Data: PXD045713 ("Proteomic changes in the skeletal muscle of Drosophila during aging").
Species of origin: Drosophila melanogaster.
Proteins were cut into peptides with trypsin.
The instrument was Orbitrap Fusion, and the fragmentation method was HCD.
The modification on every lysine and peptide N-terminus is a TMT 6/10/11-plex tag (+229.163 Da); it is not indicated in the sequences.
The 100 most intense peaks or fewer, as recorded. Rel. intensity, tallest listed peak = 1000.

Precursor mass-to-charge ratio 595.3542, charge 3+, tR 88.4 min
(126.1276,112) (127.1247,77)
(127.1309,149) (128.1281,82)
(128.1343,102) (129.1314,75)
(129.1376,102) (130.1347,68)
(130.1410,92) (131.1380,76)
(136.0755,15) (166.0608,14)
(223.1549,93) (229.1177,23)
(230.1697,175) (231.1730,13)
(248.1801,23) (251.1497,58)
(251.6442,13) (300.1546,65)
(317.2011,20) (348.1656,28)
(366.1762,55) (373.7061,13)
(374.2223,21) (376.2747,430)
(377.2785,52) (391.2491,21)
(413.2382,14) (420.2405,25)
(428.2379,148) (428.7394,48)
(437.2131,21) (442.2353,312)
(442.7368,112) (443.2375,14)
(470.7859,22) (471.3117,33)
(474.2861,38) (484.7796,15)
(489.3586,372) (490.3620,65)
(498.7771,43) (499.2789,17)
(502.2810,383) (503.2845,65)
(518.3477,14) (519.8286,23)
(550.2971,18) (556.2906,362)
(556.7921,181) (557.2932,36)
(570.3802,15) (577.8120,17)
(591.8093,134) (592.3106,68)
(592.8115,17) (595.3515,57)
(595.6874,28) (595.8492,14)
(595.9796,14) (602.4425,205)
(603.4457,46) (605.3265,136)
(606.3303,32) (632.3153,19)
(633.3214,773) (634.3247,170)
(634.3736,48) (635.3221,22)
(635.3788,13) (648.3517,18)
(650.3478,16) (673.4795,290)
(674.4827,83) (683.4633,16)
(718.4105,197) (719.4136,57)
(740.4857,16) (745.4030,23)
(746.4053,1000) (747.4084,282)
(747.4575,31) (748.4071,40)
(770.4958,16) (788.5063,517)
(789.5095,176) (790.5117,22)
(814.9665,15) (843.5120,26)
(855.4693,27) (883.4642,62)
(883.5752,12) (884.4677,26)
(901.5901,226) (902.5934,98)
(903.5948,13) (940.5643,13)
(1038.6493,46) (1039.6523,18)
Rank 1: SGQMLHIDALIK (very strong, 99%)
Mods: only the fixed ones | Molecular formula: C74[13C]8H140N18[15N]2O21S | Theoretical neutral mass: 1783.0432 Da | Mass error: -1.3 ppm | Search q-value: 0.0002 | From protein: Bent, isoform F (bt, D1YSG0) | Location: 3809-3820 | Measured neutral mass: 1783.041 Da | Residues the ladder does not order: none
Matched peaks:
b5 746.41
b4 633.32
y5 788.51
y1 376.27
b3 502.28
y2 489.36
b8++ 556.29
b6++ 442.24
y4 673.48
b5 13C 747.41
y6 901.59
y3 602.44
a5 718.41
b8++ 13C 556.79
y5 13C 789.51
intact tag 230.17
b4 13C 634.32
reporter 127.13
a4 605.33
b9++ 591.81
reporter 126.13
b6++ 13C 442.74
reporter 129.14
reporter 128.13
y6 13C 902.59
int(LH-CO) 223.15
reporter 130.14
y4 13C 674.48
reporter 128.13
reporter 127.12
reporter 131.14
reporter 129.13
reporter 130.13
b9++ 13C 592.31
b3 13C 503.28
y2 13C 490.36
int(IDA) 300.15
b6 883.46
int(LH) 251.15
a5 13C 719.41
p+++ 595.35
int(HID) 366.18
y1 13C 377.28
y3 13C 603.45
y7 1038.65
b7++ 498.78
b5 13C2 748.41
a3 474.29
b8++ 13C2 557.29
a4 13C 606.33
p+++ 13C 595.69
a6 855.47
b6 13C 884.47
int(ID) 229.12
y7++ 519.83
y5 13C2 790.51
b4 13C2 635.32
int(HIDA) 437.21
b2 374.22
b1 317.20
b10++ 648.35
y7 13C 1039.65
b9++ 13C2 592.81
b7++ 13C 499.28
y5-H2O 770.50
b6++ 13C2 443.24
int(IDAL) 413.24
y6 13C2 903.59
intact tag 13C 231.17
y6-H2O 883.58